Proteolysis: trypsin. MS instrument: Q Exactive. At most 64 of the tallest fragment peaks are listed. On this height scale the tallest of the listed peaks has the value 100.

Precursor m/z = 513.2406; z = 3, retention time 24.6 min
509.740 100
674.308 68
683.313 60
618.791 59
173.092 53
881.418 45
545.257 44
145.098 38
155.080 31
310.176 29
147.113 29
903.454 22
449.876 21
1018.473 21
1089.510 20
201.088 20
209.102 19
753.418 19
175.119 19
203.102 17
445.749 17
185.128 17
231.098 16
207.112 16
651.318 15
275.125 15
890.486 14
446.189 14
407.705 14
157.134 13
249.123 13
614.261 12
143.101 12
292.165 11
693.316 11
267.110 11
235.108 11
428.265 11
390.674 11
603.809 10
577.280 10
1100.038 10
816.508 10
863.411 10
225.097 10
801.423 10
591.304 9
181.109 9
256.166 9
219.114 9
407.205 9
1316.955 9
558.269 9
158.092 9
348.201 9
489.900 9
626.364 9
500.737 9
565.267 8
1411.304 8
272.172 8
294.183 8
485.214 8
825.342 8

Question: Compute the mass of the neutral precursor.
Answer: Neutral mass: 1536.700 Da; formula: (m/z − 1.00728) × 3.

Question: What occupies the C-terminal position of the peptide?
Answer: K = lysine.

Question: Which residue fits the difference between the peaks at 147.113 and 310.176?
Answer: Gap of 163.063 observed, consistent with residue mass 163.063 for tyrosine (Y).

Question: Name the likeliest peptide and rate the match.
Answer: ATEFAHETHGFYK (confidence 99%)

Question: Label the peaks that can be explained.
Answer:
y1 +K: 147.113
y2 +Y: 310.176
y5 +HGF: 651.318
y7 +ET: 881.418
y8 +H: 1018.473
y8^2: 509.740
y9 +A: 1089.510
y9^2: 545.257
y10^2 +F: 618.791
y11^2 +E: 683.313
b2 +AT: 173.092
y2-18: 292.165
y4-17^2: 249.123
y7-18: 863.411
y8-18^2: 500.737
y11-18^2: 674.308
b2-18: 155.080
a2: 145.098
int. AH-28: 181.109
int. TE-28: 203.102
int. AH: 209.102
int. FA: 219.114
int. TE: 231.098
int. HE: 267.110
int. EFAH: 485.214